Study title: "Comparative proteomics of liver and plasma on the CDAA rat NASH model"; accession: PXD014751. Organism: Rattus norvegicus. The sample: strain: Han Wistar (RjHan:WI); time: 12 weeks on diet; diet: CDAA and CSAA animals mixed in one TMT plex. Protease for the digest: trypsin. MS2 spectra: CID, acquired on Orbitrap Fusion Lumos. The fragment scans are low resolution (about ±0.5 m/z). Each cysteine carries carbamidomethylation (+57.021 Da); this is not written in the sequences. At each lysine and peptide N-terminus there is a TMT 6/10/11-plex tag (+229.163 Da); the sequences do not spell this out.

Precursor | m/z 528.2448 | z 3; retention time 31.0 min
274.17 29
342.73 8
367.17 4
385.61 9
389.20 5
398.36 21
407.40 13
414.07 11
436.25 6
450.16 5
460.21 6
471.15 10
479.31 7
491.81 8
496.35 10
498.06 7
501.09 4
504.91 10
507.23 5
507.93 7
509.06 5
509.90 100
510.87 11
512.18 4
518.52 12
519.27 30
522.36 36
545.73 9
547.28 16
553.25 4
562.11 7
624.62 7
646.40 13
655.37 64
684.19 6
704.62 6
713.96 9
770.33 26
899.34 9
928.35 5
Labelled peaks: 274.17 is y2; 460.21 is y4; 547.28 is y5; 684.19 is y6; 342.73 is y6^2; 407.40 is y7^2; 928.35 is y8; 367.17 is b1; 770.33 is b4; 385.61 is b4^2; 899.34 is b5; 450.16 is b5^2; 518.52 is b6^2; 398.36 is y7-H2O^2; 509.90 is b6-H2O^2; 553.25 is b7-H2O^2; 646.40 is b9-H2O^2; 655.37 is b9^2 or b3; 522.36 is p-H2O^3
Suggested sequence: HCQDEHSGEVR
Chance of being right: 99%
Lower-ranked matches: none in contention
Modified residues: only the fixed ones | Calculated mass: 1581.7157 Da | Precursor error: -2.0 ppm | Matched intensity: 68% | Bond coverage: 7 of 10 | Protein match: E3 SUMO-protein ligase ZNF451 (Zfp451, A6IN95) | Location: 648-658 | Species: Rattus norvegicus | Measured neutral mass: 1581.713 Da | Order taken from the database: C2-Q3, G8-E9, V10-R11